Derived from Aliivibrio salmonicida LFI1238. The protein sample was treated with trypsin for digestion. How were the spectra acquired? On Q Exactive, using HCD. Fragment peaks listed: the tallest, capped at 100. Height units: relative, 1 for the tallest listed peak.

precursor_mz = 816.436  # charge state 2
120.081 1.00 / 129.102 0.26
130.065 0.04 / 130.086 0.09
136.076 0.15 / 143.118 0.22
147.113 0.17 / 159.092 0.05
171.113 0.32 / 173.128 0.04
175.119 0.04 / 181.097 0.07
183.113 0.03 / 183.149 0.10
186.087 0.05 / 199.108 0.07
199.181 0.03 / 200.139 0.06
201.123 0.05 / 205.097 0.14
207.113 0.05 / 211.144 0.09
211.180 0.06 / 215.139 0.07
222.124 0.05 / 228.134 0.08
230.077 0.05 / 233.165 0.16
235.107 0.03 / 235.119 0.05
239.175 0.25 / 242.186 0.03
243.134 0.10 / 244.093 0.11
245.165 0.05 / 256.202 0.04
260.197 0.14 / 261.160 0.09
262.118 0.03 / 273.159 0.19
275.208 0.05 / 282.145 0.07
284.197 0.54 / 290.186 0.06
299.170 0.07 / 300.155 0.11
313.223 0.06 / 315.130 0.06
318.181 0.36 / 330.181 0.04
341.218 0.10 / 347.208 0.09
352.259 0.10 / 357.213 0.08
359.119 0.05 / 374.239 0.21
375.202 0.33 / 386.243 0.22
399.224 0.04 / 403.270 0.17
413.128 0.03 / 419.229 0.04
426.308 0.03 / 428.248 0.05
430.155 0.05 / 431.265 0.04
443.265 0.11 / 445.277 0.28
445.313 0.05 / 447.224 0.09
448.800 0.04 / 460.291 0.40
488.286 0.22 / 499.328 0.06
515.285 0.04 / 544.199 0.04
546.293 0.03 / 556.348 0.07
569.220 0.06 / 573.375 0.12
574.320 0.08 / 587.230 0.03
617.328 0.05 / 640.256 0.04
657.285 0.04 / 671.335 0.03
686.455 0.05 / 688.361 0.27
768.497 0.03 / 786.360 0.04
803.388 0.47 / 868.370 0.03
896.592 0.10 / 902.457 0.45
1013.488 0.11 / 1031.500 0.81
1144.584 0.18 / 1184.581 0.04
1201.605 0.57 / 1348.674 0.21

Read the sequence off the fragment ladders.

The precursor's neutral mass is 1630.857 Da, given m/z 816.436 and charge 2+.

The y-ion series, read from the C-terminus, with a start of 19.018 (water plus a proton):
y1 147.113: +128.095 = K
y2 260.197: +113.084 = L/I
y3 374.239: +114.042 = N
y4 445.277: +71.038 = A
y5 574.320: +129.043 = E
y6 688.361: +114.041 = N
y7 803.388: +115.027 = D
y8 902.457: +99.069 = V
y9 1031.500: +129.043 = E
y10 1144.584: +113.084 = L/I
y11 1201.605: +57.021 = G
y12 1348.674: +147.069 = F
MH+ - last y ion: 283.19 = unidentified residues

With a proton (1.007) as the starting point, the b ladder from the N-terminus reads:
b2 171.113: +170.106 = a gap (could be A + V, or G + L/I, in either order)
b3 284.197: +113.084 = L/I
b4 431.265: +147.068 = F
b5 488.286: +57.021 = G

Partial sequence: {170.106}LFGLEVDNEANLK. Any L could be I.

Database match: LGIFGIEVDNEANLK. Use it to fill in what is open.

- LG: calculated 170.106, observed 170.106
Whole peptide: calculated 1630.857 Da, measured 1630.857.

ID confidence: near certain
Fragment ions:
120.08: immonium F
1031.50: y9
1201.61: y11
284.20: b3
803.39: y7
902.46: y8
460.29: a5
318.18: internal GIF
375.20: internal GIFG
171.11: b2
445.28: y4
688.36: y6
129.10: y1-H2O
488.29: b5
143.12: a2
374.24: y3
1348.67: y12
1144.58: y10
403.27: a4
147.11: y1
233.17: internal IF-CO
205.10: internal FG
260.20: y2
1013.49: y9-H2O
244.09: internal NE
243.13: internal IE
130.09: y1-NH3
447.22: internal FGIE
261.16: internal IF
228.13: internal NL
357.21: y3-NH3
574.32: y5
215.14: internal IE-CO
299.17: internal ANL
315.13: internal NEA
200.14: internal NL-CO
230.08: internal DN
430.16: internal DNEA
359.12: internal DNE
428.25: y4-NH3
186.09: internal AN
1184.58: y11-NH3
256.20: a3
431.27: b4
786.36: y7-NH3
671.34: y6-NH3
242.19: y2-H2O
Apparently also in the isolation window: TPTVNEFFSFYC[+57.0215]PHC[+57.0215]NSFEPLIQGLKK (4+, m/z 815.89): b2 199.11, y2 275.21, b3 300.16, b4 399.22, y4 445.31, y5 573.38, y6 686.46, y8 896.59